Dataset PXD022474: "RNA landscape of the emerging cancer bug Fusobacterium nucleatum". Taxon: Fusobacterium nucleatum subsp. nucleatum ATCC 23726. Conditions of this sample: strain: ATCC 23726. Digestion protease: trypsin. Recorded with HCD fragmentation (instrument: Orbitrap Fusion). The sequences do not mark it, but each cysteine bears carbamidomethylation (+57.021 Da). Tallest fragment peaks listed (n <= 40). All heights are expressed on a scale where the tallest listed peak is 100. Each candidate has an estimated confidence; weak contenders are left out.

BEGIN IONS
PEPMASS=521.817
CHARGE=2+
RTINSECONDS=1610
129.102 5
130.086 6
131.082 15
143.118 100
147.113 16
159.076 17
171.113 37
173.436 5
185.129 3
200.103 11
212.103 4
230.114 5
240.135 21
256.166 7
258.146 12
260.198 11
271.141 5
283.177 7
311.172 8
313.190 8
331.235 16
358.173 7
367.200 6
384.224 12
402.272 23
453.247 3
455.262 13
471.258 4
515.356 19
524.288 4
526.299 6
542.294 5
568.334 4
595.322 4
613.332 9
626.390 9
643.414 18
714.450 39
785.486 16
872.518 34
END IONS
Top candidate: GLSAAQIAAIK
Assignment confidence: 0.99
PTMs: none
Chemical formula: C46H83N13O14
Monoisotopic mass: 1041.6182 Da
Explained intensity: 86%
Protein match: Outer membrane protein transport protein, Ompp1/FadL/TodX family (HMPREF0397_0080, D5RA45)
Residues: 219-229
Neutral mass: 1041.619 Da
Peak annotations: 129.102 is y1-H2O, 130.086 is y1-NH3, 131.082 is internal SA-CO, 143.118 is a2, 147.113 is y1, 159.076 is internal SA, 171.113 is b2, 185.129 is internal IA, 200.103 is internal AQ, 212.103 is internal SAA-H2O, 230.114 is internal SAA, 240.135 is b3-H2O, 256.166 is internal IAA, 258.146 is b3, 260.198 is y2, 271.141 is internal AAQ, 311.172 is b4-H2O, 331.235 is y3, 358.173 is internal SAAQ, 384.224 is internal AAQI, 402.272 is y4, 515.356 is y5, 626.390 is y6-NH3, 643.414 is y6, 714.450 is y7, 785.486 is y8, 872.518 is y9